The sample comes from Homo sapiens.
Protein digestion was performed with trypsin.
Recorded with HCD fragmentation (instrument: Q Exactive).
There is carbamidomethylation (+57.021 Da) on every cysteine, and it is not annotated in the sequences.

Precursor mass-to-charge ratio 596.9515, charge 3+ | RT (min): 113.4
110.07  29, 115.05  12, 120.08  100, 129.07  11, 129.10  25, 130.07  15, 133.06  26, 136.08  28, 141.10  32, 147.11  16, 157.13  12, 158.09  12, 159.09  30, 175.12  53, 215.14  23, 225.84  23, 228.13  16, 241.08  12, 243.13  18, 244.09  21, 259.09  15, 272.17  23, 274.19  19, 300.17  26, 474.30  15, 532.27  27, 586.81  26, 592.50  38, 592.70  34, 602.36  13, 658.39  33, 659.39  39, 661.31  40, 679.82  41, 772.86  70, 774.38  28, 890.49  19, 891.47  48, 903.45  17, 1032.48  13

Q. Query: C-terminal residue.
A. That is arginine (R).

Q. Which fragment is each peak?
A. 175.12 y_1 +R, 274.19 y_2 +V, 532.27 y_4 +EE, 661.31 y_5 +E, 1032.48 y_8 +EEI, 115.05 b_1 +(+43.01)-A, 228.13 b_2 +I, 158.09 y_1-17

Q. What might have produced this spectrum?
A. (+43.01)-AIEEGTLEEIEEEVR (high, 85%)